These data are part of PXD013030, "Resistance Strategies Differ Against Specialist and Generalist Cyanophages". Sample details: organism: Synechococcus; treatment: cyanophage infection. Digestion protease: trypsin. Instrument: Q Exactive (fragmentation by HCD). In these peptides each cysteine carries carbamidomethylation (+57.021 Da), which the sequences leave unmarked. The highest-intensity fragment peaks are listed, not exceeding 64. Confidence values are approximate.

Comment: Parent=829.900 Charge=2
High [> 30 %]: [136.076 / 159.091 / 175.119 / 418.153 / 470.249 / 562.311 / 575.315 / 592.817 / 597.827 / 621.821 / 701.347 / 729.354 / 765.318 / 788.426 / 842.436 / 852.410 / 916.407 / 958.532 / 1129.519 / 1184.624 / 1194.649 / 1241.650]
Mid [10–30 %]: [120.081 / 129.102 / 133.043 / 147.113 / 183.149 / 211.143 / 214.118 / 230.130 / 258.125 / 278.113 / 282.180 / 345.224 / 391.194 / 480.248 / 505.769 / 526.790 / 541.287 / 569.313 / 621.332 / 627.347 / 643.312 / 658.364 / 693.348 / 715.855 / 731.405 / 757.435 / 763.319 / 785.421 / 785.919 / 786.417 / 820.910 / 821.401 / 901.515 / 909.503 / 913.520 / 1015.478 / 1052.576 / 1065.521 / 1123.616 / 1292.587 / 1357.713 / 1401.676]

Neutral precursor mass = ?
1657.785 Da, where the mass equals 2 times (m/z − 1.00728).

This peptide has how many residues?
16 residues.

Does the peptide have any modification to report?
The answer is no.

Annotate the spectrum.
ion	m/z
y1	175.119
y3	391.194
y5	575.315
y7	731.405
y8	788.426
y9	901.515
y10	958.532
y12	1184.624
y12^2+	592.817
y13	1241.650
y13^2+	621.332
y14	1401.676
y14^2+	701.347
b2	258.125
b3	418.153
a2	230.130
internal GGV	214.118
Imm-C(cam)	133.043
Imm-W	159.091

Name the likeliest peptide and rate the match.
WACGPEGLGGVALSER, 0.99

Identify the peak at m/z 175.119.
m/z 175.119 is assigned as y1, that is, the last residue (R), charge 1+.

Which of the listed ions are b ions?
b2 and b3.

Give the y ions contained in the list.
y1, y3, y5, y7, y8, y9, y10, y12, y13 and y14.